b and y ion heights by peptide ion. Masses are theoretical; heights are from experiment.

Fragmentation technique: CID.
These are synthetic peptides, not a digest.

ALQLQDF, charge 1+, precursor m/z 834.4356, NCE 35
313.19 38 b3
409.17 15 y3
426.27 44 b4
522.26 27 y4
554.33 64 b5
650.31 29 y5
669.36 100 b6

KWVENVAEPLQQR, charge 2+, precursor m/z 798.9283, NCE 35
303.18 5 y2
315.18 3 b2
378.71 4 b6++
385.71 4 y6++
414.25 10 b3
421.23 3 y7++
431.24 5 y3
527.27 2 b9++
543.29 8 b4
544.32 2 y4
583.81 2 b10++
641.37 100 y5
657.34 7 b5
711.87 7 b12++
734.88 16 y12++
756.40 29 b6
770.42 36 y6
827.44 7 b7
841.45 65 y7
940.52 23 y8
956.48 31 b8
1053.54 1 b9
1054.56 26 y9
1166.62 9 b10
1183.61 27 y10
1282.68 26 y11
1422.74 5 b12
1468.75 8 y12

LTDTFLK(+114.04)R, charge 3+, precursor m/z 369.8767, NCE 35
175.12 6 y1
209.13 3 y2++
215.14 16 b2
265.67 11 y3++
330.17 3 b3
339.21 9 y4++
389.73 10 y5++
417.26 33 y2
431.21 7 b4
447.25 75 y6++
497.77 100 y7++
530.34 19 y3
578.28 12 b5
677.41 7 y4
778.46 2 y5

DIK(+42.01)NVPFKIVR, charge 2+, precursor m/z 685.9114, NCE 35
229.12 2 b2
274.19 5 y2
380.25 1 y6++
387.27 6 y3
399.22 16 b3
486.80 2 y8++
492.78 3 b8++
513.27 10 b4
515.37 3 y4
549.32 1 b9++
571.86 51 y9++
612.34 26 b5
628.40 35 y10++
662.43 5 y5
759.49 100 y6
856.46 1 b7
858.56 18 y7
972.60 37 y8
1097.64 5 b9
1142.70 5 y9
1196.70 6 b10

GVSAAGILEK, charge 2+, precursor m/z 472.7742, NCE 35
147.11 4 y1
157.10 17 b2
244.13 8 b3
276.16 8 y2
280.18 1 y5++
315.17 8 b4
315.69 1 y6++
386.20 40 b5
389.24 14 y3
394.73 38 y8++
443.22 5 b6
444.26 5 y9++
502.32 7 y4
556.31 9 b7
559.34 66 y5
630.38 44 y6
669.39 10 b8
701.42 17 y7
788.45 100 y8
798.44 11 b9

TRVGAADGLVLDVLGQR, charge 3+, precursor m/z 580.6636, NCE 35
175.12 2 y1
286.68 1 y5++
303.18 8 y2
344.19 1 y6++
360.20 80 y3
400.73 8 y7++
414.25 2 b4
421.23 9 b9++
450.27 7 y8++
470.76 33 b10++
473.28 26 y4
485.28 1 b5
527.31 26 b11++
535.32 1 y10++
556.32 2 b6
572.35 12 y5
584.82 3 b12++
634.35 43 b13++
671.35 3 b7
687.38 26 y6
690.90 100 b14++
692.38 22 y14++
719.41 15 b15++
728.37 2 b8
783.44 16 b16++
800.46 23 y7
841.45 13 b9
899.53 5 y8
940.52 8 b10

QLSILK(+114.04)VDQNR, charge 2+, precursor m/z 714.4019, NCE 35
242.15 7 b2
289.16 8 y2
316.16 9 y5++
329.18 46 b3
399.25 23 b6++
417.22 69 y3
437.23 6 y6++
442.27 9 b4
448.78 2 b7++
493.77 23 y7++
506.30 4 b8++
532.25 100 y4
550.31 21 y8++
555.35 8 b5
570.32 6 b9++
593.83 31 y9++
627.35 13 b10++
631.32 95 y5
650.37 19 y10++
797.49 15 b6
873.45 67 y6
896.56 23 b7
986.54 39 y7
1011.58 15 b8
1099.62 14 y8
1139.64 4 b9
1186.65 20 y9
1253.68 5 b10

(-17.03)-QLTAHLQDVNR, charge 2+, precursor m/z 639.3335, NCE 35
225.12 3 b2
289.16 6 y2
326.17 8 b3
388.23 50 y3
441.23 52 y7++
476.75 12 y8++
503.26 31 y4
527.28 12 y9++
534.27 77 b5
631.32 69 y5
647.35 15 b6
744.40 100 y6
775.41 20 b7
881.46 34 y7
890.44 49 b8
952.50 5 y8
989.51 10 b9
1103.55 7 b10

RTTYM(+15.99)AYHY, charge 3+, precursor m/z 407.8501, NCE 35
129.58 3 b2++
182.08 48 y1
258.16 5 b2
261.64 6 b4++
277.12 5 y4++
319.14 12 y2
335.15 100 b5++
350.64 77 y5++
359.20 24 b3
370.67 13 b6++
432.17 8 y6++
452.21 2 b7++
482.20 30 y3
520.73 33 b8++
522.27 70 b4
533.22 8 y8++
553.24 85 y4
669.30 5 b5
700.28 19 y5

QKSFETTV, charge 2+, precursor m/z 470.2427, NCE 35
219.13 41 y2
246.13 3 b4++
257.16 3 b2
320.18 42 y3
344.19 5 b3
361.18 3 b6++
406.21 3 y7++
411.70 100 b7++
449.22 22 y4
491.26 4 b4
596.29 7 y5
620.30 18 b5
683.32 20 y6
721.35 26 b6
811.42 3 y7
822.40 28 b7

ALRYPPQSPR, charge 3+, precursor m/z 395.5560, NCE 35
175.12 5 y1
180.11 2 y3++
185.13 5 b2
252.65 3 b4++
272.17 12 y2
292.66 4 y5++
301.18 100 b5++
341.23 29 b3
349.70 47 b6++
359.20 76 y3
413.73 73 b7++
422.72 4 y7++
457.25 10 b8++
487.26 28 y4
500.77 37 y8++
504.29 23 b4
505.77 8 b9++
557.31 6 y9++
584.32 23 y5
601.35 4 b5

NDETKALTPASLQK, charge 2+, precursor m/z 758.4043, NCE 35
275.17 2 y2
372.72 1 y7++
388.26 3 y3
437.22 2 b8++
464.78 2 y9++
475.29 9 y4
485.75 2 b9++
546.32 3 y5
579.35 4 y11++
588.26 9 b5
621.32 2 b12++
643.38 100 y6
659.30 18 b6
685.35 4 b13++
701.38 43 y13++
744.43 55 y7
772.38 16 b7
857.51 36 y8
873.43 42 b8
928.55 38 y9
1041.52 4 b10
1128.55 3 b11
1241.64 5 b12
1369.70 10 b13

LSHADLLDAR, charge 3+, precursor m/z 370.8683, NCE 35
175.12 6 y1
181.10 2 y3++
201.12 2 b2
205.11 1 b4++
237.64 9 y4++
246.16 14 y2
262.63 3 b5++
294.18 3 y5++
319.17 5 b6++
338.18 9 b3
351.69 5 y6++
361.18 100 y3
375.71 1 b7++
409.22 2 b4
433.22 9 b8++
455.74 1 y8++
474.27 9 y4
499.26 7 y9++
524.25 7 b5
587.35 1 y5
637.33 25 b6

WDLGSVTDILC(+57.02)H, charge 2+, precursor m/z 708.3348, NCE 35
302.11 32 b2
316.11 10 y2
415.20 13 b3
429.19 30 y3
472.22 8 b4
472.73 2 y8++
542.28 27 y4
557.78 30 y10++
559.25 14 b5
615.30 1 y11++
657.30 29 y5
658.32 30 b6
758.35 100 y6
759.37 32 b7
857.42 50 y7
874.39 10 b8
944.45 35 y8
987.48 12 b9
1001.47 81 y9
1100.56 6 b10
1114.56 57 y10
1229.58 8 y11
1260.59 4 b11